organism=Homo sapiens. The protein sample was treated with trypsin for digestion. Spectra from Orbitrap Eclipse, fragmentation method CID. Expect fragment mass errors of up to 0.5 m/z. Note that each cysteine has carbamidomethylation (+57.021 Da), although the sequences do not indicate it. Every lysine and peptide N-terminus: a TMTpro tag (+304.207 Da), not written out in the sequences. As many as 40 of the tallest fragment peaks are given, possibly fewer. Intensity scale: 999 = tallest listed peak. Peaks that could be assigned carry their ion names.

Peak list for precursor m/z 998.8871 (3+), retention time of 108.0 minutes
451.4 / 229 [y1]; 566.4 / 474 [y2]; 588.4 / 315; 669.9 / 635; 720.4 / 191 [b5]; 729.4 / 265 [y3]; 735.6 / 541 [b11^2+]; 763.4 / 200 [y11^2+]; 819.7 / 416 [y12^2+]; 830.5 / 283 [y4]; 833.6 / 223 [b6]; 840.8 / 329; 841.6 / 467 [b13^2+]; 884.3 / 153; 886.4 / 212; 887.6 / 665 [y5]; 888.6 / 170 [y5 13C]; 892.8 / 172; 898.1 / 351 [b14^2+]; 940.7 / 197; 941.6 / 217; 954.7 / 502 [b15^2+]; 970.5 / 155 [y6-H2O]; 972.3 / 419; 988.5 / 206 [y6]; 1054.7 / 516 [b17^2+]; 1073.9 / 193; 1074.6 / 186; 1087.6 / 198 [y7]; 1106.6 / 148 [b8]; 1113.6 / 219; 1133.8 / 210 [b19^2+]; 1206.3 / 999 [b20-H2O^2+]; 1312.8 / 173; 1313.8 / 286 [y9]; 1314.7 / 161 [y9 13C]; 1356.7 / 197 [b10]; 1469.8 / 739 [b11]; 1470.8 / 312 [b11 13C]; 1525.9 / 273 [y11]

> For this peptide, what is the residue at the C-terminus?
K, that is, lysine.

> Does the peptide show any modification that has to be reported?
Negative.

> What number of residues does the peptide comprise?
22 residues long.

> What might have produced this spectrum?
ASSAVLCLSYLPDILVTGTYDK
Confidence in the match: 0.99
Also possible: nothing close

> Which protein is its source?
F-box/WD repeat-containing protein 9 (FBXW9, Q5XUX1), residues 265 to 286.

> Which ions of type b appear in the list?
b5, b6, b8, b10, b11, b13, b14, b15, b17 and b19.

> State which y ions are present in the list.
y1, y2, y3, y4, y5, y6, y7, y9, y11 and y12.

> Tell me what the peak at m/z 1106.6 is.
The peak at m/z 1106.6 is the ion b8, which here means the first 8 residues (ASSAVLCL), charge 1+.